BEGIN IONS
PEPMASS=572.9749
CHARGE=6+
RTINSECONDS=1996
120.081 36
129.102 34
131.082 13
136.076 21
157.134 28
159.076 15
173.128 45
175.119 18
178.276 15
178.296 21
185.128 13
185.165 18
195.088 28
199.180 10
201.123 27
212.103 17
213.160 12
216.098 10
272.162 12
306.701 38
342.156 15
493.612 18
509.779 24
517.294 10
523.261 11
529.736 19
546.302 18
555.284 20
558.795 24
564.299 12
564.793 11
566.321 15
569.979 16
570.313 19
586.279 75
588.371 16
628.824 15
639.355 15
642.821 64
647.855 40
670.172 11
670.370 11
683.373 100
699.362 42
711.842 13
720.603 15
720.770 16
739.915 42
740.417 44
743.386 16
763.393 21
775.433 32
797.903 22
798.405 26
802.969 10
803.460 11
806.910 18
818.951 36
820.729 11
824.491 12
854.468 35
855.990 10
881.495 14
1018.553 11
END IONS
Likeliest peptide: GHFSENETRLIIQSLASAIAYLHNKDIVHR
Confidence in the match: 99%
Modifications: none; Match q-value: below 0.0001; Measured neutral mass: 3431.806 Da
Ions assigned: y(1) = 175.119, y(5) = 639.355, y(7) = 881.495, y(8) = 1018.553, y(8)^2+ = 509.779, y(9)^2+ = 566.321, y(10)^2+ = 647.855, y(11)^2+ = 683.373, y(12)^2+ = 739.915, y(12)^3+ = 493.612, y(13)^2+ = 775.433, y(13)^3+ = 517.294, y(14)^2+ = 818.951, y(14)^3+ = 546.302, y(15)^2+ = 854.468, y(15)^3+ = 569.979, b(2) = 195.088, b(3) = 342.156, b(9)^2+ = 529.736, b(10)^2+ = 586.279, b(11)^2+ = 642.821, b(12)^2+ = 699.362, b(13)^2+ = 763.393, b(14)^2+ = 806.910, b(14)-H2O^2+ = 797.903, internal AS-CO = 131.082, internal LA-CO = 157.134, internal AS = 159.076, internal SL-CO = 173.128, internal LA = 185.128, internal IV-CO = 185.165, internal SL = 201.123, internal IV = 213.160, internal QS = 216.098, internal SLA = 272.162, immonium F = 120.081, immonium Y = 136.076, y(15)^3+ 13C = 570.313, y(12)^2+ 13C = 740.417, b(14)-H2O^2+ 13C = 798.405

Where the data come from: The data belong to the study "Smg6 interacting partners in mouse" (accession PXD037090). Source organism: Mus musculus. Sample conditions: material: chromatoid body from testis; genotype: control (Smg6 floxed, Ngn3-Cre negative); extract: DDX4 immunoprecipitation (chromatoid body isolation). Protein digestion was performed with trypsin. Note that the data were acquired on LTQ Orbitrap Elite with HCD fragmentation.